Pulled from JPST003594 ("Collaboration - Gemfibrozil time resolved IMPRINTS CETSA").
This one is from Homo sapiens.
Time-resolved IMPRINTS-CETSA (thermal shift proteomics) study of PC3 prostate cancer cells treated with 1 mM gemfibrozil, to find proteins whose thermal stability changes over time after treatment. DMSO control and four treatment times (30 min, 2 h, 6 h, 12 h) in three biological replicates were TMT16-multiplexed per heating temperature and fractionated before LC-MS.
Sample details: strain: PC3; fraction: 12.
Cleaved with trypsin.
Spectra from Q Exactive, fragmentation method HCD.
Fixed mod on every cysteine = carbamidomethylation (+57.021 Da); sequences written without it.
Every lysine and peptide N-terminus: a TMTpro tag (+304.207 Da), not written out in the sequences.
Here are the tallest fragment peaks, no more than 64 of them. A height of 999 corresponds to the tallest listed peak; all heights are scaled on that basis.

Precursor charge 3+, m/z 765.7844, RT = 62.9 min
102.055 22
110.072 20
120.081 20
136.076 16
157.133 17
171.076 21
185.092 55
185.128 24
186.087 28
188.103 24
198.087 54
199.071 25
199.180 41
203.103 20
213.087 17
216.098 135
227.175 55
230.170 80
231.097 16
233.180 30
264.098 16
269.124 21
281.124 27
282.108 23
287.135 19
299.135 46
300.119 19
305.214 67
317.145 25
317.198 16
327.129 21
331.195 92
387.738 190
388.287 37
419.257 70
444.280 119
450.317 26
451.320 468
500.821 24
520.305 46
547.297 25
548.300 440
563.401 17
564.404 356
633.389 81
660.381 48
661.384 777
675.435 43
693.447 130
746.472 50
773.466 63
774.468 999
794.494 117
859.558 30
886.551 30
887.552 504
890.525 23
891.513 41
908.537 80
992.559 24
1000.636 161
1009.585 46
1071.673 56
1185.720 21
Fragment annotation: 102.055 (immonium E), 157.133 (LA-CO internal), 185.092 (TT-H2O internal), 185.128 (LA internal), 186.087 (AN internal), 188.103 (NT-CO internal), 198.087 (NT-H2O internal), 199.180 (II-CO internal), 203.103 (TT internal), 213.087 (TE-H2O internal), 216.098 (NT internal), 227.175 (II internal), 231.097 (TE internal), 269.124 (ANT-H2O internal), 287.135 (ANT internal), 299.135 (NTT-H2O internal), 305.214 (intact tag), 317.145 (NTT internal), 419.257 (b1), 451.320 (y1), 520.305 (a2), 548.300 (b2), 564.404 (y2), 633.389 (a3), 661.384 (b3), 675.435 (y3-H2O), 693.447 (y3), 746.472 (a4), 774.468 (b4), 794.494 (y4), 859.558 (a5), 887.552 (b5), 890.525 (y5-H2O), 891.513 (y5-NH3), 908.537 (y5), 992.559 (y6-NH3), 1000.636 (b6), 1009.585 (y6), 1071.673 (b7), 1185.720 (b8)
Match: NEIIILANTTNTELK
Match confidence: 99%
PTMs: only the fixed ones
Precursor error: -1.3 ppm
Intensity explained: 84%
Bonds covered: 14 of 14
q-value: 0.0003
Protein: Twinfilin-1 (TWF1, Q12792)
Protein's organism: Homo sapiens
Precursor neutral mass: 2294.331 Da
Stretches of unproven order: none